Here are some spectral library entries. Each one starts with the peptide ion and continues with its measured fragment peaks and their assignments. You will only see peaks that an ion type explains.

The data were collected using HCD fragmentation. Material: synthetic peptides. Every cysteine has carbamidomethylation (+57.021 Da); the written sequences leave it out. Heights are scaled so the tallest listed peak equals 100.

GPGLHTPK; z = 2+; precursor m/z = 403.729
110.071 13 Imm-H
127.087 100 a2
129.102 19 y1-18
130.086 9 y1-17
147.113 19 y1
155.081 42 b2
212.103 28 b3
226.155 16 y2-18
239.114 32 int. HT
244.165 55 y2
308.171 20 int. GLH
345.213 26 y3
352.198 7 int. LHT
366.213 21 y7-18^2+
375.219 55 y7^2+
394.724 11 precursor-18^2+
409.219 52 int. GLHT
434.251 6 a5
462.245 14 b5
464.261 22 y4-18
482.272 17 y4
506.271 6 int. PGLHT
535.297 6 a6
545.282 10 b6-18
563.293 9 b6
595.357 7 y5
634.366 27 y6-18
652.377 63 y6
Posterior probability: 99%

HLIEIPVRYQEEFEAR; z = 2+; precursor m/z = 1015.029
175.119 14 y1
246.156 42 y2
251.149 16 b2
493.277 16 b4
522.269 17 y4
606.362 20 b5
651.309 16 y5
768.892 60 y12^2+
889.958 6 y14^2+
892.455 9 b14^2+
1006.020 20 precursor-18^2+
1006.502 100 precursor-17^2+
1071.468 8 y8
1378.771 13 b11
1406.664 18 y11-17
1423.700 8 y11
1507.803 15 b12
1761.857 7 y14-17
1783.886 30 b14
1854.913 11 b15
Posterior probability: 99%